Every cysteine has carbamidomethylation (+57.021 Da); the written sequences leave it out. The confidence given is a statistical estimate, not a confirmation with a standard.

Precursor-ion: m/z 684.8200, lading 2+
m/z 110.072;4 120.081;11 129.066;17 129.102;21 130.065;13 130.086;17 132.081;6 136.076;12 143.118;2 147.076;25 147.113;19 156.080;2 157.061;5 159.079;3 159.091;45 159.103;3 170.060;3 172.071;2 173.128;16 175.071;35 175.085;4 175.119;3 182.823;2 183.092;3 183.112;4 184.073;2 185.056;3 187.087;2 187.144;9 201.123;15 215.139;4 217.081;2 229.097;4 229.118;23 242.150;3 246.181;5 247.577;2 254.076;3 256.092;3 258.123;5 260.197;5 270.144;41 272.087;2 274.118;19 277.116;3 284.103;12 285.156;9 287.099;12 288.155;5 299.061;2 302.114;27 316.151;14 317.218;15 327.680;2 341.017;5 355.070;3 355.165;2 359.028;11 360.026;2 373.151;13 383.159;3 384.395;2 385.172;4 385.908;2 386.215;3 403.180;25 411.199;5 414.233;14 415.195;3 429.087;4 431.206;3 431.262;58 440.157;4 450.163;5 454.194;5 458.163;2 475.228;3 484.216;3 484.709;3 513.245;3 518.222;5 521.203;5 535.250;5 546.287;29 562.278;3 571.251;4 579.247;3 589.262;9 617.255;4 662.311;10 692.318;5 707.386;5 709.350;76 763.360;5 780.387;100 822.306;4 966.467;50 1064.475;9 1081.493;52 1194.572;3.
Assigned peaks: 129.10 -> y1-H2O; 130.09 -> y1-NH3; 136.08 -> immonium Y; 147.08 -> a2; 147.11 -> y1; 157.06 -> b2-H2O; 159.09 -> immonium W; 172.07 -> internal-NG; 173.13 -> internal-SI-CO; 175.07 -> b2; 183.11 -> internal-SI-H2O; 201.12 -> internal-SI; 229.12 -> internal-ID; 258.12 -> internal-WA; 260.20 -> y2; 270.14 -> b3-H2O; 274.12 -> internal-DW-CO; 285.16 -> internal-NGI; 287.10 -> internal-DNG; 288.16 -> b3; 302.11 -> internal-DW; 316.15 -> internal-SID; 317.22 -> y3; 373.15 -> internal-DWA; 385.17 -> b4-H2O; 403.18 -> b4; 414.23 -> y4-NH3; 415.20 -> internal-IDW; 431.26 -> y4; 450.16 -> internal-YDNG; 475.23 -> y8-NH3 2+; 546.29 -> y5; 571.25 -> b5-H2O; 589.26 -> b5; 692.32 -> y6-NH3; 709.35 -> y6; 763.36 -> y7-NH3; 780.39 -> y7; 966.47 -> y8; 1064.48 -> y9-NH3; 1081.49 -> y9; 1194.57 -> y10
Match: SSIDWAYDNGIK
Confidence: good
Precursor error: -7.5 ppm
Matched intensity: 78%
Bond coverage: 10 of 11
Precursor neutral mass: 1367.625 Da

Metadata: Sampled organism(s): Homo sapiens. Acquired with HCD fragmentation.